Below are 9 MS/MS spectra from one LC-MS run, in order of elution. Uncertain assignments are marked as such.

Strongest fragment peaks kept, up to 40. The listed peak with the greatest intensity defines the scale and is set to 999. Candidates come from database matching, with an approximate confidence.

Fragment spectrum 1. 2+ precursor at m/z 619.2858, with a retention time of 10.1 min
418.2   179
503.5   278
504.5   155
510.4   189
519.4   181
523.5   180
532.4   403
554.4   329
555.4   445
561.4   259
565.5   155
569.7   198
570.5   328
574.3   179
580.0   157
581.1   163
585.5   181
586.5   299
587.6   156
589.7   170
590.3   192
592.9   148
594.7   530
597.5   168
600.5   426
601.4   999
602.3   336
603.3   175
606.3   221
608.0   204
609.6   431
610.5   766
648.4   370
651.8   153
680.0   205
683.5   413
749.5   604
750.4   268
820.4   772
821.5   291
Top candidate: SSGN[+0.9840]AATSGNAATK
Confidence: high
Other possibilities: n/a
Precursor error: -0.9 ppm
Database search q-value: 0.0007
Protein's organism: Homo sapiens
Labelled peaks:
m/z 561.4: y6
m/z 648.4: y7
m/z 749.5: y8
m/z 820.4: y9
m/z 532.4: y12 2+
m/z 418.2: b5
m/z 590.3: b7
m/z 610.5: p-H2O 2+
m/z 750.4: y8 isotope
m/z 821.5: y9 isotope

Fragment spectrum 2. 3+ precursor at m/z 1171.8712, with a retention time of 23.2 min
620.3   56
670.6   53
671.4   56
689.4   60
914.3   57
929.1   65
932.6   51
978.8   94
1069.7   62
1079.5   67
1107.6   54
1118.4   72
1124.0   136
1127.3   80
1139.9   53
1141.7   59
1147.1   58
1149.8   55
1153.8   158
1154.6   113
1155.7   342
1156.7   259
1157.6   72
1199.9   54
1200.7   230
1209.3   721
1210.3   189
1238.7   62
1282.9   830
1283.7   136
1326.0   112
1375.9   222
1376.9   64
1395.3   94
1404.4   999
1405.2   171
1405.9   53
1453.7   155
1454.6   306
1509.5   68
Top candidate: GSYNGQVGWFPSNYVTEEGDSPLGDHVGSLSEK isolated at M+1
Confidence: moderate
Other possibilities: GSYN[+0.9840]GQVGWFPSNYVTEEGDSPLGDHVGSLSEK (very low)
Protein's organism: Homo sapiens
Labelled peaks, assuming the first:
m/z 620.3: y6
m/z 1141.7: y11
m/z 1238.7: y12
m/z 1326.0: y13
m/z 929.1: y18 2+
m/z 978.8: y19 2+
m/z 1209.3: y23 2+
m/z 1282.9: y24 2+
m/z 1375.9: y25 2+
m/z 1404.4: y26 2+
m/z 1453.7: y27 2+
m/z 1124.0: y31 3+
m/z 1395.3: y26-H2O 2+
m/z 689.4: b7-NH3
m/z 1079.5: b10-NH3

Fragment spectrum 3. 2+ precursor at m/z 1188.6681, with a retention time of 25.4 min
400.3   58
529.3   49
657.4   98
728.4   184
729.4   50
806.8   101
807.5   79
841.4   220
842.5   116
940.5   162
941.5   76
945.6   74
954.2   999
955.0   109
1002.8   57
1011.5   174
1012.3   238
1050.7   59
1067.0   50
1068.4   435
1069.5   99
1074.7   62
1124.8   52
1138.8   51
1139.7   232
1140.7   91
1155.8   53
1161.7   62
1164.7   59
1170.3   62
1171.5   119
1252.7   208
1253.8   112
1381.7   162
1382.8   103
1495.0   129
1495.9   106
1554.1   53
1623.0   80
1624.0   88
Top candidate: LQLN[+0.9840]GNLQLELAQVLAQERPK
Confidence: high
Other possibilities: n/a
Precursor error: +1.8 ppm
Protein's organism: Homo sapiens
Labelled peaks:
m/z 400.3: y3
m/z 529.3: y4
m/z 657.4: y5
m/z 728.4: y6
m/z 841.4: y7
m/z 940.5: y8
m/z 1139.7: y10
m/z 1252.7: y11
m/z 1381.7: y12
m/z 1495.0: y13
m/z 1623.0: y14
m/z 954.2: y17 2+
m/z 1011.5: y18 2+
m/z 1124.8: b10
m/z 1067.0: b19 2+
m/z 1050.7: y9-H2O
m/z 1068.4: y9 or y19 2+
m/z 729.4: y6 isotope
m/z 842.5: y7 isotope
m/z 941.5: y8 isotope
m/z 1140.7: y10 isotope
m/z 1253.8: y11 isotope
m/z 1382.8: y12 isotope
m/z 1495.9: y13 isotope
m/z 1624.0: y14 isotope

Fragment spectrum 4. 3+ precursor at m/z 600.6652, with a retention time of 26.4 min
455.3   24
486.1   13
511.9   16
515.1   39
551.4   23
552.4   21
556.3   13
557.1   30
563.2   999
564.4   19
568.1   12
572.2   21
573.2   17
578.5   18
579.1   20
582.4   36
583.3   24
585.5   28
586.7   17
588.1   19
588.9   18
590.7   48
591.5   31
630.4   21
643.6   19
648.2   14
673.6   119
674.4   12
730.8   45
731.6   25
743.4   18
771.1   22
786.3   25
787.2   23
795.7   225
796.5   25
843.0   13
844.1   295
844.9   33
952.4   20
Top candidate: unidentified

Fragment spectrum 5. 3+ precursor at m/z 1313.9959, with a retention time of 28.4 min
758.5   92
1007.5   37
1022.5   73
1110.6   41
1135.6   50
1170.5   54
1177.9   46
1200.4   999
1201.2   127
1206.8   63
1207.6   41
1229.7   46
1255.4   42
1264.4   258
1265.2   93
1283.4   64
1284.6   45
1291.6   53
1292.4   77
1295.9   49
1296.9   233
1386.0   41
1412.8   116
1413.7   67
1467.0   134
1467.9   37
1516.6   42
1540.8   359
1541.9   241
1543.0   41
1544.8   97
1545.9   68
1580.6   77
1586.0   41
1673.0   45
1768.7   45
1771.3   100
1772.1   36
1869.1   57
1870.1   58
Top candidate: AIDVPGQVQVYELQPSN[+0.9840]LEADQPLQAIMEMGAVAADK
Confidence: very low
Other possibilities: AIDVPGQVQVYELQPSNLEADQPLQAIMEMGAVAADK isolated at M+1 (very low); AIDVPGQVQVYELQPSNLEADQ[+0.9840]PLQAIMEMGAVAADK (very low); AIDVPGQVQVYELQ[+0.9840]PSNLEADQPLQAIMEMGAVAADK (very low)
Labelled peaks, assuming the first:
m/z 1022.5: y10
m/z 1135.6: y11
m/z 1206.8: y12
m/z 1544.8: y15
m/z 1673.0: y16
m/z 1200.4: y23 2+
m/z 1264.4: y24 2+
m/z 1386.0: y26 2+
m/z 1467.0: y27 2+
m/z 1771.3: y33 2+
m/z 1007.5: b10
m/z 1170.5: b11
m/z 1412.8: b13
m/z 1540.8: b14
m/z 1207.6: y12 isotope
m/z 1413.7: b13 isotope
m/z 1541.9: b14 isotope
m/z 1545.9: y15 isotope

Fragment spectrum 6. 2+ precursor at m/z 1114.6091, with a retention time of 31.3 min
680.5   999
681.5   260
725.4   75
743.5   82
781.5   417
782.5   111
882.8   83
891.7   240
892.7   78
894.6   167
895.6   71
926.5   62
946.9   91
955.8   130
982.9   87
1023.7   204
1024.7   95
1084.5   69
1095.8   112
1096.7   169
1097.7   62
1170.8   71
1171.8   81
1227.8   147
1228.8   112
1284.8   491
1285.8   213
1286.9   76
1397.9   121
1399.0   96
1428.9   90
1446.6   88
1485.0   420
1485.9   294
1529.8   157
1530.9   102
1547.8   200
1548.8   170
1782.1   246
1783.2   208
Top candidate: MSVQPTVSLGGFEITPPVVLR isolated at M+1
Confidence: high
Other possibilities: n/a
Protein's organism: Homo sapiens
Labelled peaks:
m/z 680.5: y6
m/z 781.5: y7
m/z 894.6: y8
m/z 1023.7: y9
m/z 1170.8: y10
m/z 1227.8: y11
m/z 1284.8: y12
m/z 1397.9: y13
m/z 1485.0: y14
m/z 1782.1: y17
m/z 891.7: y17 2+
m/z 955.8: y18 2+
m/z 743.5: b7
m/z 1547.8: b15
m/z 882.8: y17-H2O 2+
m/z 725.4: b7-H2O
m/z 926.5: b9-NH3
m/z 1428.9: b14-H2O
m/z 1529.8: b15-H2O
m/z 681.5: y6 isotope
m/z 782.5: y7 isotope
m/z 895.6: y8 isotope
m/z 1024.7: y9 isotope
m/z 1228.8: y11 isotope
m/z 1285.8: y12 isotope
m/z 1399.0: y13 isotope
m/z 1485.9: y14 isotope
m/z 1530.9: b15-H2O isotope
m/z 1548.8: b15 isotope
m/z 1783.2: y17 isotope

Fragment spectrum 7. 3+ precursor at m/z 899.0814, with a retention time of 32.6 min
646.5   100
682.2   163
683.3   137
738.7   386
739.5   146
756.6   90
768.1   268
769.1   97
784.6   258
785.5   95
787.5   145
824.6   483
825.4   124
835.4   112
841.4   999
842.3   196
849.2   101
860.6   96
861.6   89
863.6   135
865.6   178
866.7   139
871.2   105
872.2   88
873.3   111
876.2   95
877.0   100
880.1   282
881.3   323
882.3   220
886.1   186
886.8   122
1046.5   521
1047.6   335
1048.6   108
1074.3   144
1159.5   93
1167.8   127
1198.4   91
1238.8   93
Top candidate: GSFSTLEIQRTEQGDSAMYLCASSL isolated at M+1
Confidence: low
Other possibilities: n/a
Labelled peaks:
m/z 835.4: b8
m/z 768.1: b14 2+
m/z 1159.5: b21 2+
m/z 1238.8: b23 2+

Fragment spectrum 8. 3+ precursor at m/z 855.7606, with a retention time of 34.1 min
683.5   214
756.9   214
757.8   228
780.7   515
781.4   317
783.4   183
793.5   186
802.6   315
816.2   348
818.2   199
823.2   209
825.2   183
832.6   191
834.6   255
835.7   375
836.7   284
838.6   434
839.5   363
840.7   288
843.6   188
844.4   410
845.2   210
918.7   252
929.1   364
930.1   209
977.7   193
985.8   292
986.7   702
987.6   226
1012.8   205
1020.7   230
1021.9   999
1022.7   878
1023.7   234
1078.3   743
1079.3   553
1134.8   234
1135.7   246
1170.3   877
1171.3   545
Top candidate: LIALLANGEFHSGEQLGETLGMSR + a sodium ion in place of a proton (+21.982 Da) (site open)
Confidence: low
Other possibilities: n/a
Labelled peaks:
m/z 793.5: y7
m/z 825.2: y15 2+
m/z 929.1: y17 2+
m/z 985.8: y18 2+
m/z 1021.9: y19 2+
m/z 1134.8: y21 2+
m/z 756.9: y21 3+
m/z 1170.3: y22 2+
m/z 780.7: y22 3+
m/z 818.2: y23 3+

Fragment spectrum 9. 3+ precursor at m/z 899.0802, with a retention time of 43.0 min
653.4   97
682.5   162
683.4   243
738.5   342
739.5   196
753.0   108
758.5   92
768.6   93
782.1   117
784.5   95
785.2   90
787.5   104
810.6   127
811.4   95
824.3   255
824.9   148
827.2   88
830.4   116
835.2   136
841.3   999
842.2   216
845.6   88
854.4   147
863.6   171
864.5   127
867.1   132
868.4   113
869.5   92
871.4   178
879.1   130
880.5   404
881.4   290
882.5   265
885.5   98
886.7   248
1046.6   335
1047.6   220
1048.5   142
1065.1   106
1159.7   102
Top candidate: FILDGKLATM[+15.9949]YSSGSPEGGSDSSESR isolated at M+1
Confidence: low
Other possibilities: n/a
Labelled peaks:
m/z 824.3: y8
m/z 868.4: y17 2+
m/z 787.5: b7

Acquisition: The sample is from Homo sapiens. Sample details: strain: HEK293T; material: cells, streptavidin pull-down of biotinylated proteins; treatment: biotin; dose: 50 µM biotin; time: 18 h biotin labelling; medium: DMEM with 10% fetal bovine serum. Peptides were produced with trypsin as the protease. Spectra from LTQ Orbitrap Velos, fragmentation method CID. Fragment m/z values are accurate only to about 0.5.